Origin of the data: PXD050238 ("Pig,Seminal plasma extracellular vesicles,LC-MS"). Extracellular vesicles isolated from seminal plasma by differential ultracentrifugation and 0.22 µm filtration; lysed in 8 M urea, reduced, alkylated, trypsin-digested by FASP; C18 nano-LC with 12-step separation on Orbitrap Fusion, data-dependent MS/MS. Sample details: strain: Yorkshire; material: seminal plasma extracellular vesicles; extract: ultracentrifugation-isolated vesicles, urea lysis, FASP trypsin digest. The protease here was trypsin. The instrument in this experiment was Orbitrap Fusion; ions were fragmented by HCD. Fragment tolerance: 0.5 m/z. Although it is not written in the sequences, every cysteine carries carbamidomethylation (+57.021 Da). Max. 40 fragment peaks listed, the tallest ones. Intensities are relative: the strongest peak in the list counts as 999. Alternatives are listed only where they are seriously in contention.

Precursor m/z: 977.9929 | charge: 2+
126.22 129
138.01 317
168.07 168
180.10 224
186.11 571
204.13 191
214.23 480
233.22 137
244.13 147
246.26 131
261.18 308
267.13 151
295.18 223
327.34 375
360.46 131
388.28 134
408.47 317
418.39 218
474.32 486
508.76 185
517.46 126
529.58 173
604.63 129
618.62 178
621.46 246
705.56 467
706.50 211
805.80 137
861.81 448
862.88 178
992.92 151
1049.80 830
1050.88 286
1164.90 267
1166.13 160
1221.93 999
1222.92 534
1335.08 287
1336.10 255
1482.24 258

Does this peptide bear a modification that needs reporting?
Yes. To be listed: oxidation on M4.

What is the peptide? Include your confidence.
NVIM(+15.99)FLGDGMGVSTVTAAR, high

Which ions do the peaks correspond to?
186.11 -> a2 | 214.23 -> b2 | 246.26 -> y2 | 327.34 -> b3 | 418.39 -> y4 | 474.32 -> b4 | 517.46 -> y5 | 604.63 -> b5-17 | 618.62 -> y6 | 621.46 -> b5 | 705.56 -> y7 | 861.81 -> y9 | 862.88 -> y9 iso1 | 992.92 -> y10 | 1049.80 -> y11 | 1050.88 -> y11 iso1 | 1164.90 -> y12 | 1221.93 -> y13 | 1222.92 -> y13 iso1 | 1335.08 -> y14 | 1336.10 -> y14 iso1

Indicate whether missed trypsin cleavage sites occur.
Zero.

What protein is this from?
Alkaline phosphatase (ALPL, A0A8D1WF37), residues 364 to 382; number of other genes with the same peptide: 6.